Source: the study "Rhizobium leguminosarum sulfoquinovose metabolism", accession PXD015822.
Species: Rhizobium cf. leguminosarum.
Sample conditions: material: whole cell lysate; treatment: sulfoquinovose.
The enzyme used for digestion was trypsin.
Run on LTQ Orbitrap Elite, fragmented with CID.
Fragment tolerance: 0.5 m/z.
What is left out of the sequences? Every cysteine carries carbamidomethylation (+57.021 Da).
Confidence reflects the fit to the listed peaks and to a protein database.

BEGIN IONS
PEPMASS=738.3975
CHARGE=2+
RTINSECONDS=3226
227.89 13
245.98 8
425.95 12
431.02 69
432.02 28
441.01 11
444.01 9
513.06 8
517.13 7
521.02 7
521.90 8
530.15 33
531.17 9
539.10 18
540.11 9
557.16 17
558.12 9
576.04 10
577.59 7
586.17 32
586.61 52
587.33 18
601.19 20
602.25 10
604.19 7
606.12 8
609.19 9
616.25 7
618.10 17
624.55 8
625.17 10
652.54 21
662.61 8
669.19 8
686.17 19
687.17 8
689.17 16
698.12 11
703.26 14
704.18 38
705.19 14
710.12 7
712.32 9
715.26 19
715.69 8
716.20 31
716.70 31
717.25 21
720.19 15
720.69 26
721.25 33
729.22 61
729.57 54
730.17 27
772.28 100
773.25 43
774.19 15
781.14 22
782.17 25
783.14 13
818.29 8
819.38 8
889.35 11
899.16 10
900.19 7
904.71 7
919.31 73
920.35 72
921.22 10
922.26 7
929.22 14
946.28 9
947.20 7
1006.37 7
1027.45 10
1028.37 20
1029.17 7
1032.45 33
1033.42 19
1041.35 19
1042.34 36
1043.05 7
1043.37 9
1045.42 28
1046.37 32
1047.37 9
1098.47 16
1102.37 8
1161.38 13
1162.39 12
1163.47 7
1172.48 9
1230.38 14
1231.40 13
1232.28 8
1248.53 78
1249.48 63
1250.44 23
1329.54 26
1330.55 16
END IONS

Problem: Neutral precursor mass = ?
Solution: 1474.780 Da, where the mass equals 2 times (m/z − 1.00728).

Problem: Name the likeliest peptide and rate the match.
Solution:
1) VQSELFGNAVGQVK [confident]

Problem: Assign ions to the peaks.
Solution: 772.28 is y8, 1248.53 is y12, 919.31 is y9, 431.02 is y4, 1249.48 is y12 13C, 729.22 is prec-H2O++, 773.25 is y8 13C, 704.18 is b6, 530.15 is y5, 1032.45 is y10, 1045.42 is b10, 432.02 is y4 13C, 1329.54 is b13, 601.19 is y6, 1028.37 is b10-NH3, 686.17 is b6-H2O, 1033.42 is y10 13C, 715.26 is y7, 539.10 is b5-H2O, 557.16 is b5, 1330.55 is b13 13C, 1230.38 is b12, 929.22 is b9-NH3, 705.19 is b6 13C, 1231.40 is b12 13C, 1161.38 is y11, 1162.39 is y11 13C, 1027.45 is b10-H2O, 602.25 is y6 13C, 946.28 is b9, 531.17 is y5 13C, 444.01 is b4, 245.98 is y2, 1102.37 is b11, 517.13 is y10++, 1029.17 is b10-NH3 13C, 947.20 is b9 13C

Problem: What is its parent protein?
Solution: ATP synthase subunit b 1 (atpF1, B5ZS19, Rhizobium leguminosarum), residues 146 to 159 (other genes whose proteins hold it: 1).

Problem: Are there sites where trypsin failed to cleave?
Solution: None were missed.